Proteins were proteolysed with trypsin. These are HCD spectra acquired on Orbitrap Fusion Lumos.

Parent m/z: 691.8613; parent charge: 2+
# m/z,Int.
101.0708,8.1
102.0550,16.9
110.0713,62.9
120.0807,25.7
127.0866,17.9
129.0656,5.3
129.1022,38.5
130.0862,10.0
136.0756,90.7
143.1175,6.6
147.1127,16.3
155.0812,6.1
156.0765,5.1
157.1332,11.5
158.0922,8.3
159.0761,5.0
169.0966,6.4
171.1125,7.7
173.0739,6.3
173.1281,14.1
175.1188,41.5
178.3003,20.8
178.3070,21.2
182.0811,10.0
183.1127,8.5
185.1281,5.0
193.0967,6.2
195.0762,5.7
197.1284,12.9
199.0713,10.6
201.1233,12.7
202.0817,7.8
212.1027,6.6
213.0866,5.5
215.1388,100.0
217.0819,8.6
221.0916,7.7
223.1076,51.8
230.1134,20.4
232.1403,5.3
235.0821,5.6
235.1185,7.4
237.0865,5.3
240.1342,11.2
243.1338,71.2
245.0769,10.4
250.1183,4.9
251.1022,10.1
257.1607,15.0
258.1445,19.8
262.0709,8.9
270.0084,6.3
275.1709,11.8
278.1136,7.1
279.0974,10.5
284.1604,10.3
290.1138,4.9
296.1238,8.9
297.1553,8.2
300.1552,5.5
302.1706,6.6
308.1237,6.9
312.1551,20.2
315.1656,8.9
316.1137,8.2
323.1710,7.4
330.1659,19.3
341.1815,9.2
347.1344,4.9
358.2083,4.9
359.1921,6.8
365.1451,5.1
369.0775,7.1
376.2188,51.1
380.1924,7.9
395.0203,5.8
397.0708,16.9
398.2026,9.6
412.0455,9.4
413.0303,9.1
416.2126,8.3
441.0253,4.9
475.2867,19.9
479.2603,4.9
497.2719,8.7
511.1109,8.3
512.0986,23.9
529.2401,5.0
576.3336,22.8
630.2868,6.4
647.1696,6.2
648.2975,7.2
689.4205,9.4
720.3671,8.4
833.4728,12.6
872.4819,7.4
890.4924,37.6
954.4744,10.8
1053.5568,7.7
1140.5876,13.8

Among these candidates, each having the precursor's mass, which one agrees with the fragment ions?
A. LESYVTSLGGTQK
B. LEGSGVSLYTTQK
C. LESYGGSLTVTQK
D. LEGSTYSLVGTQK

The answer is C.

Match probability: 0.99
Assignments:
  101.0708 Q immonium
  102.0550 E immonium
  129.1022 y1-H2O
  130.0862 y1-NH3
  136.0756 Y immonium
  147.1127 y1
  202.0817 int. GGS
  215.1388 a2
  243.1338 b2
  257.1607 y2-H2O
  258.1445 y2-NH3
  275.1709 y2
  278.1136 int. YGG
  290.1138 int. SYG-H2O
  302.1706 a3
  308.1237 int. SYG
  312.1551 b3-H2O
  315.1656 int. GGSL
  330.1659 b3
  358.2083 y3-H2O
  359.1921 y3-NH3
  365.1451 int. SYGG
  376.2188 y3
  475.2867 y4
  576.3336 y5
  689.4205 y6
  833.4728 y8
  872.4819 y9-H2O
  890.4924 y9
  1053.5568 y10
  1140.5876 y11